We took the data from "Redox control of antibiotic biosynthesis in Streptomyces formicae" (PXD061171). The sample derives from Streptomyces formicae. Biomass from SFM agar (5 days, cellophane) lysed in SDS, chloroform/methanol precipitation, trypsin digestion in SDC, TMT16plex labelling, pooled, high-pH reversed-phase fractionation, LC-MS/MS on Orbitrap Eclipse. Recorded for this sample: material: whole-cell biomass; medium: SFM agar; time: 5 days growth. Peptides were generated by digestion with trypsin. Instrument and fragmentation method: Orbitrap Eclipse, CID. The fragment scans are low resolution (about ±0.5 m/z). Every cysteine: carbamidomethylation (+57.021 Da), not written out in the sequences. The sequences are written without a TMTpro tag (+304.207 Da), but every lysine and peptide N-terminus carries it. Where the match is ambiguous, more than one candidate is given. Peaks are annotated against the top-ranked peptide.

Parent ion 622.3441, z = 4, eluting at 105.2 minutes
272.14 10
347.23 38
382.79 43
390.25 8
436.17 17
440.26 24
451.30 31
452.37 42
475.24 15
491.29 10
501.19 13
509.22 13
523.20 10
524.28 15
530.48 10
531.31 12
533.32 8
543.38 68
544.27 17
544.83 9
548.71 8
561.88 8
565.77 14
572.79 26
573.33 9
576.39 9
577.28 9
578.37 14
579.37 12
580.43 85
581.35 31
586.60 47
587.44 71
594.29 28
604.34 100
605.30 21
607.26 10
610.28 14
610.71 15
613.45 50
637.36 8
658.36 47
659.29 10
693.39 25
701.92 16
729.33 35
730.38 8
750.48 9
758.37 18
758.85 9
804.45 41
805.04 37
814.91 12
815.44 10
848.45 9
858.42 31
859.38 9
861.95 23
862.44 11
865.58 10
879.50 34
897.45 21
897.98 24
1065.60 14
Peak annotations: 543.38 y5, 272.14 y5^2+, 658.36 y6, 729.33 y7, 858.42 y8, 607.26 y11^2+, 804.45 y15^2+, 861.95 y16^2+, 897.45 y17^2+, 580.43 b3, 637.36 b10^2+, 701.92 b11^2+, 758.37 b12^2+, 814.91 b13^2+, 879.50 b6 or b14^2+, 544.27 y5 M+1, 581.35 b3 M+1, 659.29 y6 M+1, 730.38 y7 M+1, 859.38 y8 M+1
Proposed sequence: AGFIADPAILELIEADPEAAR, 90%
Mods: only the fixed ones; Explained intensity: 37%; Cleavages seen: 11 of 20; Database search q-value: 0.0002; Protein: 3-dehydroquinate synthase (aroB, A0A291Q465); Order not shown by the fragments: A1-F3, P7-L10, P17-R21